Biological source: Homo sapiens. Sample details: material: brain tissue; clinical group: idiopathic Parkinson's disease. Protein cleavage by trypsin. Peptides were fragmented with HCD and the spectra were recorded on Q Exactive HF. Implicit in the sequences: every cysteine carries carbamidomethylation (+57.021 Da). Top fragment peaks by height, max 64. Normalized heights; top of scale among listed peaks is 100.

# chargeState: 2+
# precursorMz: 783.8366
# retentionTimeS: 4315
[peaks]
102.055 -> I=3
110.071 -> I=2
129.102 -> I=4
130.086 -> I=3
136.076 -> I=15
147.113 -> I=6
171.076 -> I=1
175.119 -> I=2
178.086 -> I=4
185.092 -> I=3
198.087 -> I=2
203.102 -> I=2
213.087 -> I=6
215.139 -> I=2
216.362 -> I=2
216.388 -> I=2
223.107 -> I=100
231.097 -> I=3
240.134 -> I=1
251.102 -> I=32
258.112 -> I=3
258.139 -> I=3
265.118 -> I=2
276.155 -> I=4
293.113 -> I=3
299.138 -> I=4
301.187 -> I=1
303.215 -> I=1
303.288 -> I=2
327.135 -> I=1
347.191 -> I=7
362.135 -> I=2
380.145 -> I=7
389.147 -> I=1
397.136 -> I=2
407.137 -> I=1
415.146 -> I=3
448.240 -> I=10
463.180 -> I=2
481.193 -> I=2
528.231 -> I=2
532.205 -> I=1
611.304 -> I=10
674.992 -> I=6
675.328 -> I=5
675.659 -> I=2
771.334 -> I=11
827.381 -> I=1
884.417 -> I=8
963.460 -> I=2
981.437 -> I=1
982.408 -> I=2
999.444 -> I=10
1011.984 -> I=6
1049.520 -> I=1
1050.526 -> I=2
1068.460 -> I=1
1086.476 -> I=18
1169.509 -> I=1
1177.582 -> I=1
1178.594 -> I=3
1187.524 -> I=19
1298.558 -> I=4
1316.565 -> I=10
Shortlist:
* SYETSDLCYTAEK, probability 0.99
PTMs: only the fixed ones; Explained intensity: 80%; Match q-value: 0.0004; Protein match: Microtubule-associated protein 1B (MAP1B, P46821); Observed mass: 1565.659 Da; Peptide ends: one end was not made by the enzyme; Order taken from the database: S1-Y2
Assignments: 102.055 -> E immonium; 129.102 -> y1-H2O; 130.086 -> y1-NH3; 136.076 -> Y immonium; 147.113 -> y1; 203.102 -> int. ET-CO; 213.087 -> int. ET-H2O; 223.107 -> a2; 231.097 -> int. ET; 251.102 -> b2; 265.118 -> int. YT; 276.155 -> y2; 293.113 -> int. YE; 347.191 -> y3; 362.135 -> b3-H2O; 380.145 -> b3; 389.147 -> int. DLC; 448.240 -> y4; 463.180 -> b4-H2O; 481.193 -> b4; 611.304 -> y5; 771.334 -> y6; 884.417 -> y7; 981.437 -> y8-H2O; 982.408 -> y8-NH3; 999.444 -> y8; 1068.460 -> y9-H2O; 1086.476 -> y9; 1169.509 -> y10-H2O; 1187.524 -> y10; 1298.558 -> y11-H2O; 1316.565 -> y11